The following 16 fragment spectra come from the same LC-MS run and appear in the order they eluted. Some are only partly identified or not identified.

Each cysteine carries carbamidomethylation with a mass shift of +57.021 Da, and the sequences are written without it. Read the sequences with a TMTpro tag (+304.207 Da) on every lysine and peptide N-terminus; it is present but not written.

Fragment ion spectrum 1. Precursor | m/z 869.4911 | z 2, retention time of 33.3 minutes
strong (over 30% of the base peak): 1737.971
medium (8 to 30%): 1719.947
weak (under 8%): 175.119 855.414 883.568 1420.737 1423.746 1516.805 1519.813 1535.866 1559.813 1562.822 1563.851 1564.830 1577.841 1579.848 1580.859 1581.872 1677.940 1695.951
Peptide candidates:
1. AAQEEYIKR plus a sodium ion in place of a proton (+21.982 Da), site not determined [low]
Assignments:
175.119,y1 +R
883.568,y4 +YIK
855.414,b5
1563.851,b8 +YIK
1535.866,a8
1737.971,parent

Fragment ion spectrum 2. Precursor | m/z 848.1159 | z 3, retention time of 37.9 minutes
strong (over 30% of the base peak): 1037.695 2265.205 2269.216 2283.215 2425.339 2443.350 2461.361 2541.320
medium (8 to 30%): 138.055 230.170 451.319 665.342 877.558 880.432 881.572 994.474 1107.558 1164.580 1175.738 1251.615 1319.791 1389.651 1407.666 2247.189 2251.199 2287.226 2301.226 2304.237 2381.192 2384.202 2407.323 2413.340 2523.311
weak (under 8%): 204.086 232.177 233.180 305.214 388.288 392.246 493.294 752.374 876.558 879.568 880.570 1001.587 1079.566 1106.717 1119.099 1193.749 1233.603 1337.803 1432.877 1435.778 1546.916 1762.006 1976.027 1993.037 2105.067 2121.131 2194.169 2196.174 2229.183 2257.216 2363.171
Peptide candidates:
1. STGDSQNLGSSS[+79.9663]PGKK [very high]
Elemental formula: C85[13C]21H180N23[15N]6O39P | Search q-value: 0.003
Assignments:
451.319,y1 +K
1037.695,y4 +PGK
1435.778,y8
1993.037,y13
392.246,b1 +S
493.294,b2 +T
665.342,b4 +GD
752.374,b5 +S
880.432,b6 +Q
994.474,b7 +N
1107.558,b8 +L
1164.580,b9 +G
1251.615,b10 +S
1106.717,y5-H3PO4
1193.749,y6-H3PO4
1337.803,y8-H3PO4
1233.603,b10-H2O
1407.666,b12-H3PO4
1079.566,a8
305.214,intact tag

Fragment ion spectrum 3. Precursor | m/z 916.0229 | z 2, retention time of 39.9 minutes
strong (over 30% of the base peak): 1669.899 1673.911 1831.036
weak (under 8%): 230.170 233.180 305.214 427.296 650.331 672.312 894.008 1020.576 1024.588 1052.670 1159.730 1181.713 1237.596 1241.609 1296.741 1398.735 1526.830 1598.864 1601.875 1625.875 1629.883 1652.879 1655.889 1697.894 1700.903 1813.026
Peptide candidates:
1. TEDEFKK with a sodium ion in place of a proton (+21.982 Da) (unlocalised) [low]
Assignments:
1181.713,y4
1296.741,y5 +D
650.331,b3 +TED
1831.036,parent
305.214,intact tag

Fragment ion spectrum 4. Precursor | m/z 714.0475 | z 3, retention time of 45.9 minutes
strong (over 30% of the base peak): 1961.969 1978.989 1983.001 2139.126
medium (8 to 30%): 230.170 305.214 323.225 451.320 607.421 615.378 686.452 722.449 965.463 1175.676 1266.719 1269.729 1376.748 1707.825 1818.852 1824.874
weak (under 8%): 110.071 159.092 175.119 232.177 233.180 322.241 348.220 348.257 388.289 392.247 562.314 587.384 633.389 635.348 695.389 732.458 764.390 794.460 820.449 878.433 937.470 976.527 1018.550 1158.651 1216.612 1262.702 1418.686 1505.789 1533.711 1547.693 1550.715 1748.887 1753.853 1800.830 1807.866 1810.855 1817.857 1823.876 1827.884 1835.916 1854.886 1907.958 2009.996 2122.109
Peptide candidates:
1. SGWENSPLQDDRK [very high]
Elemental formula: C80[13C]14H148N22[15N]4O30 | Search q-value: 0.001
Assignments:
451.320,y1 +K
607.421,y2 +R
722.449,y3 +D
1175.676,y7
1262.702,y8 +S
1376.748,y9 +N
1505.789,y10 +E
1748.887,y12 +GW
392.247,b1 +S
635.348,b3 +GW
764.390,b4 +E
878.433,b5 +N
965.463,b6 +S
1418.686,b10
1533.711,b11 +D
820.449,y4-NH3
1158.651,y7-NH3
937.470,a6
159.092,Imm-W
305.214,intact tag

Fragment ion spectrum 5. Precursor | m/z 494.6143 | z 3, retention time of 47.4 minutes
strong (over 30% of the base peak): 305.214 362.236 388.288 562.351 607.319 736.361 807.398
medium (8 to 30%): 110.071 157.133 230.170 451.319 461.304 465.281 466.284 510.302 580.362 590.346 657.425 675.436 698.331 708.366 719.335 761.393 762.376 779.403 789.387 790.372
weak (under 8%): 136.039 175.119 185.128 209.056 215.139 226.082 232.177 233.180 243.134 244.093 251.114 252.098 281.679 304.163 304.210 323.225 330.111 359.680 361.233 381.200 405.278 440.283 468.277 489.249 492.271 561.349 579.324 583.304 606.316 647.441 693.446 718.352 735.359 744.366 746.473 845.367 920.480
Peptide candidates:
1. GMNEALE[-18.0106]K [high]
Elemental formula: C52[13C]14H110N12[15N]4O19S | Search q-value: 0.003
Assignments:
451.319,y1 +K
562.351,y2 +E[-18.0106]
281.679,y2(2+)
675.436,y3 +L
746.473,y4 +A
362.236,b1 +G
607.319,b3 +MN
736.361,b4 +E
807.398,b5 +A
920.480,b6 +L
657.425,y3-H2O
718.352,b4-H2O
719.335,b4-NH3
789.387,b5-H2O
790.372,b5-NH3
465.281,a2
579.324,a3
708.366,a4
779.403,a5
157.133,internal-AL-CO
185.128,internal-AL
226.082,internal-NE-H2O
244.093,internal-NE
305.214,intact tag

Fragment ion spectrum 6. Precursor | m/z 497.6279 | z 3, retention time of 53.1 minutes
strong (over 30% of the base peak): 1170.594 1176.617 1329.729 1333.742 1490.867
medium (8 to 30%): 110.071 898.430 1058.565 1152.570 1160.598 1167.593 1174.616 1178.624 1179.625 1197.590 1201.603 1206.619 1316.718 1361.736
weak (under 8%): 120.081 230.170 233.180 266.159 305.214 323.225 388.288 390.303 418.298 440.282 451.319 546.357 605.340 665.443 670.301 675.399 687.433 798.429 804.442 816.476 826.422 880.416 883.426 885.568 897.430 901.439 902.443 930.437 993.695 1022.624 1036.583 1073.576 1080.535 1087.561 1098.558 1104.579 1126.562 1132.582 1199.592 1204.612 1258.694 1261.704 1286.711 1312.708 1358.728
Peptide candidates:
1. LQEEITK + a sodium ion in place of a proton (+21.982 Da) (site open) [low]
Assignments:
451.319,y1 +K
816.476,y4 +E[+21.9819]IT
1073.576,y6 +QE
418.298,b1 +L
546.357,b2 +Q
675.399,b3 +E
826.422,b4 +E[+21.9819]
390.303,a1
798.429,a4
1490.867,parent
305.214,intact tag

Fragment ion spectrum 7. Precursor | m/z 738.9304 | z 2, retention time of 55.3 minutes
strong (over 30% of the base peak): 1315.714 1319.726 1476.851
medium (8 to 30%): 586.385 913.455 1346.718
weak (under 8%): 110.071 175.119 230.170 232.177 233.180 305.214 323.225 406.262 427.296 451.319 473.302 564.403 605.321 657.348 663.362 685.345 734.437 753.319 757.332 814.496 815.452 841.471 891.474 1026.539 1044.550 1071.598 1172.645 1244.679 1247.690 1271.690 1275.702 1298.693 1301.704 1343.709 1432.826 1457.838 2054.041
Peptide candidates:
1. TGAELDIK + a sodium ion in place of a proton (+21.982 Da) (site open) [low]
Assignments:
451.319,y1 +K
564.403,y2 +I
814.496,y4 +LD[+21.9819]
1071.598,y7 +GAE
406.262,b1 +T
663.362,b4 +GAE
913.455,b6 +LD[+21.9819]
1026.539,b7 +I
1476.851,parent
305.214,intact tag

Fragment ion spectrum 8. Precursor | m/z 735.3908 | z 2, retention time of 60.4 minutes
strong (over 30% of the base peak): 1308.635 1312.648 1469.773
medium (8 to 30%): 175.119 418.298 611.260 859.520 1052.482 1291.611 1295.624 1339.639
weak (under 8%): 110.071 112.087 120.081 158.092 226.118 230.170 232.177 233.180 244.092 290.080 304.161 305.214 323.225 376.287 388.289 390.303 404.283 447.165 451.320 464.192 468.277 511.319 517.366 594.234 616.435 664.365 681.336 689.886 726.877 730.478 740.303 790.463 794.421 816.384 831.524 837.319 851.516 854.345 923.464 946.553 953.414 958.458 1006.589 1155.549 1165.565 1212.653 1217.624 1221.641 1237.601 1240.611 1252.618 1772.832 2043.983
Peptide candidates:
1. IVVNEFCER [very high]
Elemental formula: C58[13C]7H105N15[15N]2O19S | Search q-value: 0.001
Assignments:
175.119,y1 +R
304.161,y2 +E
464.192,y3 +C
611.260,y4 +F
740.303,y5 +E
854.345,y6 +N
953.414,y7 +V
1052.482,y8 +V
418.298,b1 +I
517.366,b2 +V
616.435,b3 +V
730.478,b4 +N
859.520,b5 +E
1006.589,b6 +F
158.092,y1-NH3
447.165,y3-NH3
594.234,y4-NH3
837.319,y6-NH3
390.303,a1
831.524,a5
726.877,parent-NH3(2+)
1469.773,parent
112.087,Imm-R-NH3
120.081,Imm-F
305.214,intact tag

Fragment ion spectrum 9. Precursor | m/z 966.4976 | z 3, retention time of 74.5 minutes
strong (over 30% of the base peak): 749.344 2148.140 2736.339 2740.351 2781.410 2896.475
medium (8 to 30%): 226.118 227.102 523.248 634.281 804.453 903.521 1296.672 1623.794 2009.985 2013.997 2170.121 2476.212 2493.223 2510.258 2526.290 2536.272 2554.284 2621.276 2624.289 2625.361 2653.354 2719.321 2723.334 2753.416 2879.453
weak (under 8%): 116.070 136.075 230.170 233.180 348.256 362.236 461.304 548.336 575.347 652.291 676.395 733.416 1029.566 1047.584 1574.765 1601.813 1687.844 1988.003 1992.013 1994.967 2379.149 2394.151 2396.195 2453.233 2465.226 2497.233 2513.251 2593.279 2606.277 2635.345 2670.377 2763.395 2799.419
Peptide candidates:
1. GVNTGAVGSYIYDKDPEGTVQP with a sodium ion in place of a proton (+21.982 Da) (unlocalised) [high]
Assignments:
116.070,y1 +P
652.291,y6
749.344,y7 +P
1296.672,y9 +KD
1574.765,y11 +YD
1687.844,y12 +I
1994.967,y15 +GSY
362.236,b1 +G
461.304,b2 +V
575.347,b3 +N
676.395,b4 +T
733.416,b5 +G
804.453,b6 +A
903.521,b7 +V
1047.584,b9 +GS
1601.813,b13
226.118,y2-H2O
227.102,y2-NH3
634.281,y6-H2O
1029.566,b9-H2O
136.075,Imm-Y

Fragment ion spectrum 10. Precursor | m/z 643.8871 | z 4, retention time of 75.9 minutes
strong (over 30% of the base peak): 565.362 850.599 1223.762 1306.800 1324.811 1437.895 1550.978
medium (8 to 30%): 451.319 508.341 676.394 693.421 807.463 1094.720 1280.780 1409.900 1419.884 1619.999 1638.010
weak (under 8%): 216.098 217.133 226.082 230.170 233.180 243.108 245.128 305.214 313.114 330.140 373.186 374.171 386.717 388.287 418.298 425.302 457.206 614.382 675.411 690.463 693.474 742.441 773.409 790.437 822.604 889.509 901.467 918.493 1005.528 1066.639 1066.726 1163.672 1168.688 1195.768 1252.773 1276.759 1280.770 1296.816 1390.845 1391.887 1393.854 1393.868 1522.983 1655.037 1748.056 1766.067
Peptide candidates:
1. LKPFETLLSQNQGGK [very high]
Elemental formula: C98[13C]21H197N23[15N]6O32 | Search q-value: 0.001
Assignments:
451.319,y1 +K
508.341,y2 +G
565.362,y3 +G
693.421,y4 +Q
807.463,y5 +N
418.298,b1 +L
850.599,b2 +K
1094.720,b4 +PF
1223.762,b5 +E
1324.811,b6 +T
1437.895,b7 +L
1550.978,b8 +L
1638.010,b9 +S
1766.067,b10 +Q
675.411,y4-H2O
676.394,y4-NH3
790.437,y5-NH3
918.493,y6-NH3
1005.528,y7-NH3
1306.800,b6-H2O
1419.884,b7-H2O
1619.999,b9-H2O
1748.056,b10-H2O
822.604,a2
1066.726,a4
1195.768,a5
1296.816,a6
1409.900,a7
1522.983,a8
216.098,internal-SQ
217.133,internal-PF-CO
243.108,internal-QN
245.128,internal-PF
330.140,internal-SQN
374.171,internal-PFE
305.214,intact tag

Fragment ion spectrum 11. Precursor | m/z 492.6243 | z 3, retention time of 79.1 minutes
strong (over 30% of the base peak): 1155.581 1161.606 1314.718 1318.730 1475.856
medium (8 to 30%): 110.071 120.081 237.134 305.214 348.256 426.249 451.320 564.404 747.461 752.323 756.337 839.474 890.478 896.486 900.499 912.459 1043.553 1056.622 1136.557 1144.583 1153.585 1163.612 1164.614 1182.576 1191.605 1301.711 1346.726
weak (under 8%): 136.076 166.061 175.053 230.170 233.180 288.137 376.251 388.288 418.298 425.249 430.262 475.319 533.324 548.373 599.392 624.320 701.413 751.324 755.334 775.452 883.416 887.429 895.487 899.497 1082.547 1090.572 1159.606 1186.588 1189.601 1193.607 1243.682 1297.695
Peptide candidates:
1. DLLEDLK and a sodium ion in place of a proton (+21.982 Da), position not fixed by the fragments [very low]
Assignments:
451.320,y1 +K
564.404,y2 +L
701.413,y3 +D[+21.9819]
1056.622,y6 +LLE
533.324,b2 +DL
775.452,b4 +LE
912.459,b5 +D[+21.9819]
747.461,a4
1475.856,parent
305.214,intact tag

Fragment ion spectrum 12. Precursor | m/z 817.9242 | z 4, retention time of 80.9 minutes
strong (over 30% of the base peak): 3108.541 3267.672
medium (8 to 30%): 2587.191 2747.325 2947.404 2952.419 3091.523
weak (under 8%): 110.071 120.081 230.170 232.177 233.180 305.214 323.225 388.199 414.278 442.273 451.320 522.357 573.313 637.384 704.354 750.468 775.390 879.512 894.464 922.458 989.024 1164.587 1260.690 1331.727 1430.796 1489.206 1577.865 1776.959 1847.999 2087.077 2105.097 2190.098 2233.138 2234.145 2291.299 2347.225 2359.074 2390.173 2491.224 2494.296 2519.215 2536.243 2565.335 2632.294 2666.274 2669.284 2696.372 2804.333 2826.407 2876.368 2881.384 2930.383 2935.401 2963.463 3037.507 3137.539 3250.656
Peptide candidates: none found

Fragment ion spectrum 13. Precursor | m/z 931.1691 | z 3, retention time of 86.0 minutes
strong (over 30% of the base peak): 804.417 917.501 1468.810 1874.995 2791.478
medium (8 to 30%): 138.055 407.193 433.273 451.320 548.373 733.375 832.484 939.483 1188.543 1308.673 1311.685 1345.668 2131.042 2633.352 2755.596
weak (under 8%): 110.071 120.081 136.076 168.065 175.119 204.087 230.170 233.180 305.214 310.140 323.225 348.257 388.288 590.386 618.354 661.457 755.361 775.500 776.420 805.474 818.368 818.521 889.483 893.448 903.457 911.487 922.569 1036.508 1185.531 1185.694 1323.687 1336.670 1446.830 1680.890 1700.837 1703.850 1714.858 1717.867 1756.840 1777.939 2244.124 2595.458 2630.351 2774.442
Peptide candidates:
1. QGQDAIPPPDPGEQIFNLPK plus a sodium ion in place of a proton (+21.982 Da), site not determined [high]
Assignments:
451.320,y1 +K
548.373,y2 +P
661.457,y3 +L
775.500,y4 +N
922.569,y5 +F
1468.810,y10
1680.890,y12 +PD
1777.939,y13 +P
889.483,y13(2+)
1874.995,y14 +P
433.273,b1 +Q
618.354,b3 +GQ
733.375,b4 +D
804.417,b5 +A
917.501,b6 +I
1323.687,b10
1756.840,b14
2131.042,b17 +IFN
2244.124,b18 +L
776.420,a5
2791.478,parent
310.140,internal-PPD
407.193,internal-PPPD
120.081,Imm-F
305.214,intact tag

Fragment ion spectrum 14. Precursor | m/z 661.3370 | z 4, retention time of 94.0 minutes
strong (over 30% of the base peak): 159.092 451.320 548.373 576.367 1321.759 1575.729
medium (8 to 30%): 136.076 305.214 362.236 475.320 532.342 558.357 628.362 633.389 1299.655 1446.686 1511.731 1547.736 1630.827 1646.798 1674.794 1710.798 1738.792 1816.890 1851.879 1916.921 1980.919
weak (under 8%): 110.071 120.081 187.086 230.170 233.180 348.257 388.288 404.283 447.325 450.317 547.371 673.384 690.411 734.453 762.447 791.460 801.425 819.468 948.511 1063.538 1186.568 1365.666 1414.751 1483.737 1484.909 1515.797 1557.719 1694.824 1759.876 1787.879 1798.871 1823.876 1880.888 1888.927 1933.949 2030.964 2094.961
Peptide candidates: unassigned

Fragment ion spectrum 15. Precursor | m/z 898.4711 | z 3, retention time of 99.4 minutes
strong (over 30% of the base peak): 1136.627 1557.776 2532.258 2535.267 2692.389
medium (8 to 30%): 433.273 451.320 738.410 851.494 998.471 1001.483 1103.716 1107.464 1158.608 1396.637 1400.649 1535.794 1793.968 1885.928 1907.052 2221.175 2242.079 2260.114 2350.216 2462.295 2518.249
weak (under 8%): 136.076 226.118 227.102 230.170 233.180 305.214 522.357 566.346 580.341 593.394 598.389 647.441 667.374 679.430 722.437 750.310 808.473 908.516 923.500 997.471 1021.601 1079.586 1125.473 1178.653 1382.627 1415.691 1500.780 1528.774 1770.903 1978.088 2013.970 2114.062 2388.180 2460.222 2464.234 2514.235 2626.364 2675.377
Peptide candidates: no confident match

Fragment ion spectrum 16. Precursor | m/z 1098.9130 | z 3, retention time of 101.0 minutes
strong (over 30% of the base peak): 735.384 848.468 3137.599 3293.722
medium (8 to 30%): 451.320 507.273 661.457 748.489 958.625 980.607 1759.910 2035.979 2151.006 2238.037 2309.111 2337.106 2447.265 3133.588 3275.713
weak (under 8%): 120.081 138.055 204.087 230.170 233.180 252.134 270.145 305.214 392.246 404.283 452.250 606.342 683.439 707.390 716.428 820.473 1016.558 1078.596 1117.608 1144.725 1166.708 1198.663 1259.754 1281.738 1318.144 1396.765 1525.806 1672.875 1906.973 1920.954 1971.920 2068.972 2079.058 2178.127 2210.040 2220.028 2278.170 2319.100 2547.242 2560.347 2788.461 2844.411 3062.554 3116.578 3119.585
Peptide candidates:
1. SDVEIPATVTAFSFEDDSVPLSPLK plus a sodium ion in place of a proton (+21.982 Da), site not determined [high]
Assignments:
451.320,y1 +K
661.457,y3 +PL
748.489,y4 +S
958.625,y6 +PL
1144.725,y8 +SV
1259.754,y9 +D
1396.765,y10 +D[+21.9819]
1525.806,y11 +E
1672.875,y12 +F
1759.910,y13 +S
1906.973,y14 +F
2079.058,y16 +TA
2178.127,y17 +V
2447.265,y20 +PAT
2560.347,y21 +I
2788.461,y23 +VE
392.246,b1 +S
507.273,b2 +D
606.342,b3 +V
735.384,b4 +E
848.468,b5 +I
1016.558,b7 +PA
1117.608,b8 +T
2035.979,b16
2151.006,b17 +D
2238.037,b18 +S
2337.106,b19 +V
2547.242,b21 +PL
2844.411,b24 +SPL
1198.663,b9-H2O
2220.028,b18-H2O
2319.100,b19-H2O
707.390,a4
820.473,a5
2210.040,a18
2309.111,a19
252.134,internal-PAT-H2O
270.145,internal-PAT
120.081,Imm-F
305.214,intact tag

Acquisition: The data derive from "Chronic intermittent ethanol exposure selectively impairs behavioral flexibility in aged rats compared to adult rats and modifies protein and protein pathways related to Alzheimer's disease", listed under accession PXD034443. Derived from Rattus norvegicus. Proteins were subjected to digestion with trypsin. The instrument was Q Exactive HF.